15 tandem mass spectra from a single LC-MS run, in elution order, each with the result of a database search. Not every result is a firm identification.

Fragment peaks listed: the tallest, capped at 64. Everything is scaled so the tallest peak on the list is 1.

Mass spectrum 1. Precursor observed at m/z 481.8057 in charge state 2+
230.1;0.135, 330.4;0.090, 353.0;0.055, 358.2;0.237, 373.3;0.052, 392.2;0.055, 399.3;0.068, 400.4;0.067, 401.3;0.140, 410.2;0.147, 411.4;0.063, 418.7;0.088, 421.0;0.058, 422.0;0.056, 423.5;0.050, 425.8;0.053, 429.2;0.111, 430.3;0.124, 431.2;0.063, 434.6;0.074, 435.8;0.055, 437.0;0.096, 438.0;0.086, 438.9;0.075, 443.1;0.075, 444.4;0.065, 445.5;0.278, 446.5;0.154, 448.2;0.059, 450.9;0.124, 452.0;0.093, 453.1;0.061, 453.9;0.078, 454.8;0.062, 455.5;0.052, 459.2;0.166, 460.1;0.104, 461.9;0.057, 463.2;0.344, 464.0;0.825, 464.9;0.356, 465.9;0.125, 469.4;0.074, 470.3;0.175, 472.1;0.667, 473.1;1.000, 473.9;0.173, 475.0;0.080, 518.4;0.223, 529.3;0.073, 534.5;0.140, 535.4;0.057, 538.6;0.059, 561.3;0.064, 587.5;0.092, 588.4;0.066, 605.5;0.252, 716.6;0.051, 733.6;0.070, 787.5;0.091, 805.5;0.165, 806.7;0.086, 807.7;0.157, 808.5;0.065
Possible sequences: not identified

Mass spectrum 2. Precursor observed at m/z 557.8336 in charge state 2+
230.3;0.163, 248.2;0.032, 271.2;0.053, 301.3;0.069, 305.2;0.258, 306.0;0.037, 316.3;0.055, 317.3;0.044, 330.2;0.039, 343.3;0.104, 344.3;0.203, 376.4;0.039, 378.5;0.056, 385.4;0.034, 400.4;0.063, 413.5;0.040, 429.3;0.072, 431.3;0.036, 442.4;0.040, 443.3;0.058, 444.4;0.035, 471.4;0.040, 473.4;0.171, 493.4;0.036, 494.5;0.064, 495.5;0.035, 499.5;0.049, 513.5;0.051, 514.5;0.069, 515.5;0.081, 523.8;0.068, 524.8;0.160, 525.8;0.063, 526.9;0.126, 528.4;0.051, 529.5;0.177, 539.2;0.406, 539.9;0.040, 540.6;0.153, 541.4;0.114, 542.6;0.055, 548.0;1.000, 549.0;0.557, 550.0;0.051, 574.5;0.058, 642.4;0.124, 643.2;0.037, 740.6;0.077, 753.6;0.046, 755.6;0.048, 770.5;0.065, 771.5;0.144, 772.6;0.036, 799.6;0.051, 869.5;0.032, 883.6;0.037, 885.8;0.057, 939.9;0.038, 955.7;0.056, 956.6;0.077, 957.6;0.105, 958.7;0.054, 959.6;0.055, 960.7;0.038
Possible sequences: no peptide assigned

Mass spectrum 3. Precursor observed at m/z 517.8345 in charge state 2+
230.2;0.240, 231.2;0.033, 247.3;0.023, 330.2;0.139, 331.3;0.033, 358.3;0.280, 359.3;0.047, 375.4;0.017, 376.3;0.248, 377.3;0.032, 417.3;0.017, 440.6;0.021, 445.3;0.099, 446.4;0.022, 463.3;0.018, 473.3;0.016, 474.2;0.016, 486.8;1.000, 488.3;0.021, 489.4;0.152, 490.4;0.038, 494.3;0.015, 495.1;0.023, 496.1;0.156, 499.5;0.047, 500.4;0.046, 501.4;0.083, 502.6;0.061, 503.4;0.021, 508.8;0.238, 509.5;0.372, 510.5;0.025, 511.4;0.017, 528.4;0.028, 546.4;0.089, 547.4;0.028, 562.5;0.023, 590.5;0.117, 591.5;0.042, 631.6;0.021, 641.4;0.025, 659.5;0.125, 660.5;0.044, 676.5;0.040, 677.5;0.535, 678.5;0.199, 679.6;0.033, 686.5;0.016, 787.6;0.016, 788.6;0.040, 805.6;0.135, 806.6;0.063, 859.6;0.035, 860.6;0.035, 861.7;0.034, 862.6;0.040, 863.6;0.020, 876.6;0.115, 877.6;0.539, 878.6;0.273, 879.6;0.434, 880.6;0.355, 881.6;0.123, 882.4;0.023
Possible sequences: no peptide assigned

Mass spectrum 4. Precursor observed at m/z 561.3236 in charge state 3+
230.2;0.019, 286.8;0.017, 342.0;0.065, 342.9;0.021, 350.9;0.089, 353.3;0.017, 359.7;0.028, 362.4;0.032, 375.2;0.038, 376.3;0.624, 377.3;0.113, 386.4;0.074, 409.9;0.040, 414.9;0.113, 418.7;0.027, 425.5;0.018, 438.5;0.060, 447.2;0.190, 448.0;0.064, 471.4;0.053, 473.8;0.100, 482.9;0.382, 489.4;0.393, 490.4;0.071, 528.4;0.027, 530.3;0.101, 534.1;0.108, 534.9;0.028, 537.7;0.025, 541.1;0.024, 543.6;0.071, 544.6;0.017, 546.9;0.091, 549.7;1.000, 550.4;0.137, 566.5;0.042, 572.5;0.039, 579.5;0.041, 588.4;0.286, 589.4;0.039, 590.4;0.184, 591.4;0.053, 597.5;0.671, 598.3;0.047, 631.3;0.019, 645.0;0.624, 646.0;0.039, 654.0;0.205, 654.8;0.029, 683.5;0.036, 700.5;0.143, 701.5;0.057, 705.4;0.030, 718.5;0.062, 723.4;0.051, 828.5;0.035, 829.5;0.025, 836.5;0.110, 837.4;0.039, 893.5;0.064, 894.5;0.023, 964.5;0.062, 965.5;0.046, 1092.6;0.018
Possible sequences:
1. (tmt)-TSM(ox)GTLGAQTLK(tmt) | almost certain
Backbone bonds with an ion: 7 of 11 | Residues the ladder does not order: T1-T5
Matched peaks:
230.2;0.019 (?), 286.8;0.017 (?), 342.0;0.065 (?), 342.9;0.021 (?), 350.9;0.089 (?), 353.3;0.017 (?), 359.7;0.028 (?), 362.4;0.032 (?), 375.2;0.038 (?), 376.3;0.624 (y1), 377.3;0.113 (y1 isotope), 386.4;0.074 (?), 409.9;0.040 (?), 414.9;0.113 (y6-18^2), 418.7;0.027 (b6^2), 425.5;0.018 (?), 438.5;0.060 (?), 447.2;0.190 (b7^2), 448.0;0.064 (?), 471.4;0.053 (?), 473.8;0.100 (b8-18^2), 482.9;0.382 (b8^2), 489.4;0.393 (y2), 490.4;0.071 (y2 isotope), 528.4;0.027 (?), 530.3;0.101 (?), 534.1;0.108 (?), 534.9;0.028 (?), 537.7;0.025 (?), 541.1;0.024 (?), 543.6;0.071 (?), 544.6;0.017 (?), 546.9;0.091 (b9^2), 549.7;1.000 (?), 550.4;0.137 (y9-18^2), 566.5;0.042 (?), 572.5;0.039 (y3-18), 579.5;0.041 (?), 588.4;0.286 (b10-18^2), 589.4;0.039 (?), 590.4;0.184 (y3), 591.4;0.053 (y3 isotope), 597.5;0.671 (b10^2), 598.3;0.047 (?), 631.3;0.019 (?), 645.0;0.624 (b11-18^2), 646.0;0.039 (?), 654.0;0.205 (b11^2), 654.8;0.029 (?), 683.5;0.036 (?), 700.5;0.143 (y4-18), 701.5;0.057 (?), 705.4;0.030 (b5-18), 718.5;0.062 (y4), 723.4;0.051 (b5), 828.5;0.035 (?), 829.5;0.025 (?), 836.5;0.110 (b6), 837.4;0.039 (b6 isotope), 893.5;0.064 (b7), 894.5;0.023 (b7 isotope), 964.5;0.062 (b8), 965.5;0.046 (b8 isotope), 1092.6;0.018 (b9)

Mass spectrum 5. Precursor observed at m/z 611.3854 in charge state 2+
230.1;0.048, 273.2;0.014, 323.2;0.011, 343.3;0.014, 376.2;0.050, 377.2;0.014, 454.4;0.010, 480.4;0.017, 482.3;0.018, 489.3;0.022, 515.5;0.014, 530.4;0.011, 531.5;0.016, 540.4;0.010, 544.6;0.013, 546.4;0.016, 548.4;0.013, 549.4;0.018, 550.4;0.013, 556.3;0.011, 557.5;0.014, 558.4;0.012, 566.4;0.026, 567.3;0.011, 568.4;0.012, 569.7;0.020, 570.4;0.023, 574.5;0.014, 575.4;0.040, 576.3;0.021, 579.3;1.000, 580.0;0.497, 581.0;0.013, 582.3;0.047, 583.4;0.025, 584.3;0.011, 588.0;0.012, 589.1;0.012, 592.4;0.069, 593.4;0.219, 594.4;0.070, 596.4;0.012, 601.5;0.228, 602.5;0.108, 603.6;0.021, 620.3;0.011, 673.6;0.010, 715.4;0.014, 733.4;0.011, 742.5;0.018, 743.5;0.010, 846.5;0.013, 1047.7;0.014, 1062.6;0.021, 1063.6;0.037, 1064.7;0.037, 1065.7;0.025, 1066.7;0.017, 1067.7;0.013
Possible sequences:
1. (tmt)-ATM(ox)ALLK(tmt) | highly likely
Backbone bonds with an ion: 2 of 6 | Residues the ladder does not order: A1-L5
Matched peaks:
230.1;0.048 (?), 273.2;0.014 (?), 323.2;0.011 (?), 343.3;0.014 (?), 376.2;0.050 (y1), 377.2;0.014 (y1 isotope), 454.4;0.010 (?), 480.4;0.017 (?), 482.3;0.018 (?), 489.3;0.022 (y2), 515.5;0.014 (?), 530.4;0.011 (?), 531.5;0.016 (?), 540.4;0.010 (?), 544.6;0.013 (?), 546.4;0.016 (?), 548.4;0.013 (?), 549.4;0.018 (?), 550.4;0.013 (?), 556.3;0.011 (?), 557.5;0.014 (?), 558.4;0.012 (?), 566.4;0.026 (?), 567.3;0.011 (?), 568.4;0.012 (?), 569.7;0.020 (?), 570.4;0.023 (?), 574.5;0.014 (?), 575.4;0.040 (?), 576.3;0.021 (?), 579.3;1.000 (?), 580.0;0.497 (?), 581.0;0.013 (?), 582.3;0.047 (?), 583.4;0.025 (?), 584.3;0.011 (?), 588.0;0.012 (?), 589.1;0.012 (?), 592.4;0.069 (a4), 593.4;0.219 (?), 594.4;0.070 (?), 596.4;0.012 (?), 601.5;0.228 (?), 602.5;0.108 (?), 603.6;0.021 (?), 620.3;0.011 (?), 673.6;0.010 (?), 715.4;0.014 (?), 733.4;0.011 (?), 742.5;0.018 (?), 743.5;0.010 (?), 846.5;0.013 (?), 1047.7;0.014 (?), 1062.6;0.021 (?), 1063.6;0.037 (?), 1064.7;0.037 (?), 1065.7;0.025 (?), 1066.7;0.017 (?), 1067.7;0.013 (?)

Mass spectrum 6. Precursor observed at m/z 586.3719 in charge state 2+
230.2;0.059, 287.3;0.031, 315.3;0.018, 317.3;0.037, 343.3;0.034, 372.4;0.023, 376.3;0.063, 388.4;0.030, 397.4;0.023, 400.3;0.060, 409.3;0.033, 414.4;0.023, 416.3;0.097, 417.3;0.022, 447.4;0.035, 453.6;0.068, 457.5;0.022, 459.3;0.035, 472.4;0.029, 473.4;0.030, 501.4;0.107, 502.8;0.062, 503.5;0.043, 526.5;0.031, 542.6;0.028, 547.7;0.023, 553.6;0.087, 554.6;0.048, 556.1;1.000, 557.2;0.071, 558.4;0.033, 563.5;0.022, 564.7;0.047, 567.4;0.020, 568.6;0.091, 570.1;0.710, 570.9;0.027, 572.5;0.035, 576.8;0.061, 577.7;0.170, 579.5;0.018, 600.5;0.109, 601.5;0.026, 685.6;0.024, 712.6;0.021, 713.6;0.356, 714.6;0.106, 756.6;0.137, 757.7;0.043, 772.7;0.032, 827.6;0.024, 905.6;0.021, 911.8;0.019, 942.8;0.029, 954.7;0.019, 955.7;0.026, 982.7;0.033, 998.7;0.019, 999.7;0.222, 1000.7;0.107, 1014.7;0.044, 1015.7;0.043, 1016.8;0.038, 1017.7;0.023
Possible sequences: unknown

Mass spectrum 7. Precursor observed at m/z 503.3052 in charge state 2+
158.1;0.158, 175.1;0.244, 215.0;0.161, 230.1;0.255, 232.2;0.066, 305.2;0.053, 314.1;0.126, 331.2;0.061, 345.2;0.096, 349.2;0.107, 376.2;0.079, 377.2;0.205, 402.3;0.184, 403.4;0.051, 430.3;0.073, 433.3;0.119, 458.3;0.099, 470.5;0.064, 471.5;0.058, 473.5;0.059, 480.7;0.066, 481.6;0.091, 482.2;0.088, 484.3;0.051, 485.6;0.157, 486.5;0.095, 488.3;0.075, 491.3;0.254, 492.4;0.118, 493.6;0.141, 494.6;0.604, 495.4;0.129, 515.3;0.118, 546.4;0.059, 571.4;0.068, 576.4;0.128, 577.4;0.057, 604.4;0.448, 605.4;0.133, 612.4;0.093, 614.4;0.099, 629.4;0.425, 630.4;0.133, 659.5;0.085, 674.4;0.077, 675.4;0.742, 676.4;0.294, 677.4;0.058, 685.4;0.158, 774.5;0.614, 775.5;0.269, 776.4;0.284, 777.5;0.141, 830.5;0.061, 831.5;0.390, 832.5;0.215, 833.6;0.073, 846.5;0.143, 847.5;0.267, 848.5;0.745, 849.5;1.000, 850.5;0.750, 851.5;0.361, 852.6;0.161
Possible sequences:
1. (tmt)-FNIAVGR | almost certain
Backbone bonds with an ion: 6 of 6 | Residues the ladder does not order: none
Matched peaks:
158.1;0.158 (y1-17), 175.1;0.244 (y1), 215.0;0.161 (?), 230.1;0.255 (?), 232.2;0.066 (y2), 305.2;0.053 (?), 314.1;0.126 (?), 331.2;0.061 (y3), 345.2;0.096 (?), 349.2;0.107 (a1), 376.2;0.079 (?), 377.2;0.205 (b1), 402.3;0.184 (y4), 403.4;0.051 (y4 isotope), 430.3;0.073 (?), 433.3;0.119 (?), 458.3;0.099 (?), 470.5;0.064 (?), 471.5;0.058 (?), 473.5;0.059 (?), 480.7;0.066 (?), 481.6;0.091 (?), 482.2;0.088 (?), 484.3;0.051 (?), 485.6;0.157 (?), 486.5;0.095 (?), 488.3;0.075 (?), 491.3;0.254 (b2), 492.4;0.118 (?), 493.6;0.141 (?), 494.6;0.604 (precursor-18^2), 495.4;0.129 (?), 515.3;0.118 (y5), 546.4;0.059 (?), 571.4;0.068 (?), 576.4;0.128 (a3), 577.4;0.057 (?), 604.4;0.448 (b3), 605.4;0.133 (b3 isotope), 612.4;0.093 (y6-17), 614.4;0.099 (?), 629.4;0.425 (y6), 630.4;0.133 (y6 isotope), 659.5;0.085 (?), 674.4;0.077 (?), 675.4;0.742 (b4), 676.4;0.294 (b4 isotope), 677.4;0.058 (?), 685.4;0.158 (?), 774.5;0.614 (b5), 775.5;0.269 (b5 isotope), 776.4;0.284 (?), 777.5;0.141 (?), 830.5;0.061 (?), 831.5;0.390 (b6), 832.5;0.215 (b6 isotope), 833.6;0.073 (?), 846.5;0.143 (?), 847.5;0.267 (?), 848.5;0.745 (?), 849.5;1.000 (?), 850.5;0.750 (?), 851.5;0.361 (?), 852.6;0.161 (?)

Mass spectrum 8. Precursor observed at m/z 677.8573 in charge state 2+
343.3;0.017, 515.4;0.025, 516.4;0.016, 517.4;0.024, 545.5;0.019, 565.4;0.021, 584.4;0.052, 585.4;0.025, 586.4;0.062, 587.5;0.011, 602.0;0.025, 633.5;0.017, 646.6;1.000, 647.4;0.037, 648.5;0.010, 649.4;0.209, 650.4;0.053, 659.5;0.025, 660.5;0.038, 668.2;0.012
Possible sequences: no confident match

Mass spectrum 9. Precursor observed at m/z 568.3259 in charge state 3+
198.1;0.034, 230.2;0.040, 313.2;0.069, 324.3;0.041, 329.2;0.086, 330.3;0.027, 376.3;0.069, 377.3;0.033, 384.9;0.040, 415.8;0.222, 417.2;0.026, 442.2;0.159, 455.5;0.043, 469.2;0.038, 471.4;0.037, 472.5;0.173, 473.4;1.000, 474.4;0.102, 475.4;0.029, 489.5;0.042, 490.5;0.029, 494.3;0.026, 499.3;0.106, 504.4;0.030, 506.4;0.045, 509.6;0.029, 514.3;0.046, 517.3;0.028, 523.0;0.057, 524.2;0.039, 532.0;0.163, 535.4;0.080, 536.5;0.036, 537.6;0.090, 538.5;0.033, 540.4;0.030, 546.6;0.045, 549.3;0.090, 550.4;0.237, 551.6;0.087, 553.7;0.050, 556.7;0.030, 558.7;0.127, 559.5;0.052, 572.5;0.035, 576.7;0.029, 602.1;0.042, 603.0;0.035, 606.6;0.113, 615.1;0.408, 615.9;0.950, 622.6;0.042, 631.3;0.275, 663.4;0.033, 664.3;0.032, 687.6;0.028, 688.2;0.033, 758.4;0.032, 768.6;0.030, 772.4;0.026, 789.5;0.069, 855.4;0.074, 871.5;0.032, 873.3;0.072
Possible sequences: no reliable match

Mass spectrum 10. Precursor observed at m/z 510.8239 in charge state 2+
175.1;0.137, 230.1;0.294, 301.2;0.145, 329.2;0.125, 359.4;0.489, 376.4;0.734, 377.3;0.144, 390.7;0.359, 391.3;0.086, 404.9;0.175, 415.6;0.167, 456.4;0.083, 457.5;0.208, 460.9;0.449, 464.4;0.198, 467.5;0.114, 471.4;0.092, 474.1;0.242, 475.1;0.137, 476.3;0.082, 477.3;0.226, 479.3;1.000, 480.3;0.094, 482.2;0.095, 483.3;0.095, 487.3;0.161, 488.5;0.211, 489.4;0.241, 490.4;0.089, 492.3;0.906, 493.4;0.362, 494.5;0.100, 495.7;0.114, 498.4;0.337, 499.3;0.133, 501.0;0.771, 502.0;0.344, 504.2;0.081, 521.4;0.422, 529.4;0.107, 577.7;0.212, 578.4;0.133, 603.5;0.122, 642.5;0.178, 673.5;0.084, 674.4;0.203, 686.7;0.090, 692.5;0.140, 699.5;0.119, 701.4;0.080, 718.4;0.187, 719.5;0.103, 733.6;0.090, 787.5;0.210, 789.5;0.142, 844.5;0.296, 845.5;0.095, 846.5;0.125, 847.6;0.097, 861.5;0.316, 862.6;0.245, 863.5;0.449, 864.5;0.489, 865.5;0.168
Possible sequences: none found

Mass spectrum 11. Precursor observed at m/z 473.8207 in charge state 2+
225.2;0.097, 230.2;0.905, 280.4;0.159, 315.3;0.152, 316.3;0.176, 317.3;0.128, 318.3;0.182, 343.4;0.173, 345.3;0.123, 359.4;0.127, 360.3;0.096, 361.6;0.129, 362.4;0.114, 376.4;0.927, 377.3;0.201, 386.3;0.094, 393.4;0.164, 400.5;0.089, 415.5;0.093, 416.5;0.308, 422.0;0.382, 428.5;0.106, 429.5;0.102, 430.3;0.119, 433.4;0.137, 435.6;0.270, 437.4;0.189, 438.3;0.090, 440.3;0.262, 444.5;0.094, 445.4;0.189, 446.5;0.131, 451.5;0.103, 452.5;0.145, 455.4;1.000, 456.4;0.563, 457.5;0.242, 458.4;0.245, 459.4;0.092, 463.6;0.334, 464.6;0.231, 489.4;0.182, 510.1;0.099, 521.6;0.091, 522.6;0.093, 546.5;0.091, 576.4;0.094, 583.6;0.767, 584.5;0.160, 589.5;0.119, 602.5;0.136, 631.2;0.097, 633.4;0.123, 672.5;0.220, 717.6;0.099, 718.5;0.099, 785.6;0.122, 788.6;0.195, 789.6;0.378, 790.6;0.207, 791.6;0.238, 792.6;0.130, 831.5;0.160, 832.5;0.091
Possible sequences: not identified

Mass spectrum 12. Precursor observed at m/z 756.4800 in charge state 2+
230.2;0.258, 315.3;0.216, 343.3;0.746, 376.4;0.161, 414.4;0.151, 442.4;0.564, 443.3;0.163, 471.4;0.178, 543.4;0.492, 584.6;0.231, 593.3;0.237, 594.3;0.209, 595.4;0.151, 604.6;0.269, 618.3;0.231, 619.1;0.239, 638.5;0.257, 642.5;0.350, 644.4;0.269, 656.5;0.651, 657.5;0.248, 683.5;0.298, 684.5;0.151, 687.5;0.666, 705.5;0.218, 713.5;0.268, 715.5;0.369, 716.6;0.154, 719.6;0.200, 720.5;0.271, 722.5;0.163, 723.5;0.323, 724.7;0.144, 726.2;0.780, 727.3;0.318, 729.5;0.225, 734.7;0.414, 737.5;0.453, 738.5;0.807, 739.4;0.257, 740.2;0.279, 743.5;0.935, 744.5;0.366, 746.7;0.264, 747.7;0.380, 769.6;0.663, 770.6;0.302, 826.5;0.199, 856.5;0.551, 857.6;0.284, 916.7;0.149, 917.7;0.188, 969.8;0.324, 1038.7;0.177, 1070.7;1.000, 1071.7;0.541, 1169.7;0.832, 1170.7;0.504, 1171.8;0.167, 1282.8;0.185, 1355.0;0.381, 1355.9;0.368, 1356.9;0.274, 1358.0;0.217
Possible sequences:
1. (tmt)-LVTILPATWIR | highly likely
Backbone bonds with an ion: 6 of 10 | Residues the ladder does not order: P6-T8, W9-R11
Matched peaks:
230.2;0.258 (?), 315.3;0.216 (a1), 343.3;0.746 (b1), 376.4;0.161 (?), 414.4;0.151 (a2), 442.4;0.564 (b2), 443.3;0.163 (b2 isotope), 471.4;0.178 (?), 543.4;0.492 (b3), 584.6;0.231 (?), 593.3;0.237 (?), 594.3;0.209 (?), 595.4;0.151 (?), 604.6;0.269 (?), 618.3;0.231 (?), 619.1;0.239 (?), 638.5;0.257 (b4-18), 642.5;0.350 (?), 644.4;0.269 (?), 656.5;0.651 (b4), 657.5;0.248 (b4 isotope), 683.5;0.298 (?), 684.5;0.151 (?), 687.5;0.666 (?), 705.5;0.218 (?), 713.5;0.268 (?), 715.5;0.369 (?), 716.6;0.154 (?), 719.6;0.200 (?), 720.5;0.271 (?), 722.5;0.163 (?), 723.5;0.323 (?), 724.7;0.144 (?), 726.2;0.780 (?), 727.3;0.318 (?), 729.5;0.225 (?), 734.7;0.414 (?), 737.5;0.453 (?), 738.5;0.807 (?), 739.4;0.257 (?), 740.2;0.279 (?), 743.5;0.935 (y6), 744.5;0.366 (y6 isotope), 746.7;0.264 (?), 747.7;0.380 (precursor-18^2), 769.6;0.663 (b5), 770.6;0.302 (b5 isotope), 826.5;0.199 (?), 856.5;0.551 (y7), 857.6;0.284 (y7 isotope), 916.7;0.149 (?), 917.7;0.188 (?), 969.8;0.324 (y8), 1038.7;0.177 (b8), 1070.7;1.000 (y9), 1071.7;0.541 (y9 isotope), 1169.7;0.832 (y10), 1170.7;0.504 (y10 isotope), 1171.8;0.167 (?), 1282.8;0.185 (?), 1355.0;0.381 (?), 1355.9;0.368 (?), 1356.9;0.274 (?), 1358.0;0.217 (?)

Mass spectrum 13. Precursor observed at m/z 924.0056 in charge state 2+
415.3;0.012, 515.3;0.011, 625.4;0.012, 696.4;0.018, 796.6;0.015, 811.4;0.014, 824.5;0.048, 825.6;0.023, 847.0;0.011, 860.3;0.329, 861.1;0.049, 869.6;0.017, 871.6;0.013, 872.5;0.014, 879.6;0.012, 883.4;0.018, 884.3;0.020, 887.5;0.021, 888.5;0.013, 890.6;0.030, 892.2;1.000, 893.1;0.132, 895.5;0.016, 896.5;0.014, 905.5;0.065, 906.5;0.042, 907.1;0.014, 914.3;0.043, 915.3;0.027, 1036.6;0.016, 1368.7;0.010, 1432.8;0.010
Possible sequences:
1. (tmt)-ANPLAQVLSAAM(ox)M(ox)LR | highly likely
Backbone bonds with an ion: 2 of 14 | Residues the ladder does not order: A1-Q6, V7-L8, S9-R15
Matched peaks:
415.3;0.012 (?), 515.3;0.011 (?), 625.4;0.012 (?), 696.4;0.018 (?), 796.6;0.015 (?), 811.4;0.014 (?), 824.5;0.048 (b6), 825.6;0.023 (b6 isotope), 847.0;0.011 (?), 860.3;0.329 (?), 861.1;0.049 (?), 869.6;0.017 (?), 871.6;0.013 (?), 872.5;0.014 (?), 879.6;0.012 (?), 883.4;0.018 (?), 884.3;0.020 (?), 887.5;0.021 (?), 888.5;0.013 (?), 890.6;0.030 (?), 892.2;1.000 (?), 893.1;0.132 (?), 895.5;0.016 (?), 896.5;0.014 (?), 905.5;0.065 (b7-18), 906.5;0.042 (?), 907.1;0.014 (?), 914.3;0.043 (?), 915.3;0.027 (?), 1036.6;0.016 (b8), 1368.7;0.010 (?), 1432.8;0.010 (?)

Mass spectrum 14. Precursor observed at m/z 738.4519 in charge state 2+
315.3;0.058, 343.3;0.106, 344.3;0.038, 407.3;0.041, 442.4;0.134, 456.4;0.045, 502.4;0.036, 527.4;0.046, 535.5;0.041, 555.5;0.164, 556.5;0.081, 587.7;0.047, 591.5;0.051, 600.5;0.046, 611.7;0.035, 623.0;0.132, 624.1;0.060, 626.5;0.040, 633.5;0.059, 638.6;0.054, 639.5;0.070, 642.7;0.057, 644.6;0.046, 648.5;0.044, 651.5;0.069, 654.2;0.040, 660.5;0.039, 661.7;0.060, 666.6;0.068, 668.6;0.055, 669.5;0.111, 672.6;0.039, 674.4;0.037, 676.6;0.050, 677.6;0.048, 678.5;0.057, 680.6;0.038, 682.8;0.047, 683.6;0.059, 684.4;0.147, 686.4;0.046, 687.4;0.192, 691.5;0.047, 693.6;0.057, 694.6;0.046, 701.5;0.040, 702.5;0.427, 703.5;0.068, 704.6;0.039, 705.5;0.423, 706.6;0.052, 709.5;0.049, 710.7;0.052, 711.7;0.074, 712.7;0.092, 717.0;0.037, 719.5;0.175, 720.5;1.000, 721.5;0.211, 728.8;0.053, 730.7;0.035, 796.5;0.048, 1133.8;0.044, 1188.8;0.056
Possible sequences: unassigned

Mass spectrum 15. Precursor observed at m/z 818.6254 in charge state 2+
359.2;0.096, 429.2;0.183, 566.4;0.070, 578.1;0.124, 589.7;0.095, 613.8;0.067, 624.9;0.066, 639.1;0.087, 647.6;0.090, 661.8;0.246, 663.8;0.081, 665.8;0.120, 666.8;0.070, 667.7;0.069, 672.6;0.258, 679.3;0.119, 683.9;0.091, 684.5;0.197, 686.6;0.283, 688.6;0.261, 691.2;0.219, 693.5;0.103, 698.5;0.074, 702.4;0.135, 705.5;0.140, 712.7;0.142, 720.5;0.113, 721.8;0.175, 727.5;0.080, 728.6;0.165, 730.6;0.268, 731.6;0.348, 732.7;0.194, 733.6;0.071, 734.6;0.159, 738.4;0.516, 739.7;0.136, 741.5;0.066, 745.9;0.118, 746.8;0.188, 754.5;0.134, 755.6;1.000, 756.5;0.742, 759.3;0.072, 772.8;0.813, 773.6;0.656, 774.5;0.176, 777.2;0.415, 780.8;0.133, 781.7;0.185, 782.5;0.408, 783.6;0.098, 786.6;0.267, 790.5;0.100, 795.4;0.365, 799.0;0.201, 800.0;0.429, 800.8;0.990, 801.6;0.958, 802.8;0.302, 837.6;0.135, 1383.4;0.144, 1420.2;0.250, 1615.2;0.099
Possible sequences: unassigned

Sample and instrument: Species of origin: Synechococcus elongatus PCC 7942 = FACHB-805. Conditions of this sample: strain: PCC 7942; time: dusk; extract: soluble supernatant fraction. Proteolysis: trypsin. Instrument and fragmentation method: Orbitrap Fusion Lumos, CID. The fragment scans are low resolution (about ±0.5 m/z).